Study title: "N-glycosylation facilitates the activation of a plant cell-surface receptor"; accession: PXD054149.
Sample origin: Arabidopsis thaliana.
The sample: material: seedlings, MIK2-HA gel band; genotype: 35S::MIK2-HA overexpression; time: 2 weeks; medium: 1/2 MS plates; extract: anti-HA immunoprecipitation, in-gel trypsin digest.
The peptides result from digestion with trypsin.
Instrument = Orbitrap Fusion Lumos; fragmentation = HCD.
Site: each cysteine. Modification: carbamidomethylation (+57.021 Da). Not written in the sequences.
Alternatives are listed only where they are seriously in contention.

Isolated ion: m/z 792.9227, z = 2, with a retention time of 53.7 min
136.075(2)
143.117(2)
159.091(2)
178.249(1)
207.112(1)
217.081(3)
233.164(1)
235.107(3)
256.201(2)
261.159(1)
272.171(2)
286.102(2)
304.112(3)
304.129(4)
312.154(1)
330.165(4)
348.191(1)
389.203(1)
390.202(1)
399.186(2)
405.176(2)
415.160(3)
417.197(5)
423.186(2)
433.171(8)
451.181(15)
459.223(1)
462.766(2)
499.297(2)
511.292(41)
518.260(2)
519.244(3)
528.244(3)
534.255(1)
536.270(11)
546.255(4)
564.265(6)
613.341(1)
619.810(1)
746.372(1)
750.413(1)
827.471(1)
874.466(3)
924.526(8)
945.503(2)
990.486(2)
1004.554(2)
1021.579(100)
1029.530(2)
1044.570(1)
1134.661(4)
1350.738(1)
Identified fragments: 207.112 a(2); 217.081 SE internal; 235.107 b(2); 272.171 y(2); 286.102 SSE-H2O internal; 304.112 SSE internal; 304.129 b(3)-H2O; 312.154 SEI-H2O internal; 330.165 SEI internal; 417.197 SSEI internal; 423.186 a(4); 433.171 b(4)-H2O; 451.181 b(4); 462.766 y(8)^2; 499.297 y(4); 511.292 y(9)^2; 536.270 a(5); 546.255 b(5)-H2O; 564.265 b(5); 613.341 y(5); 827.471 y(7); 924.526 y(8); 1004.554 y(9)-NH3; 1021.579 y(9); 1134.661 y(10); 1350.738 y(12)
Possible sequences:
  FSSEIPPTLNNLPR: secure
Mods: none; Theoretical neutral mass: 1583.8308 Da; Precursor mass error: +0.1 ppm; Matched intensity: 84%; Bonds covered: 8 of 13; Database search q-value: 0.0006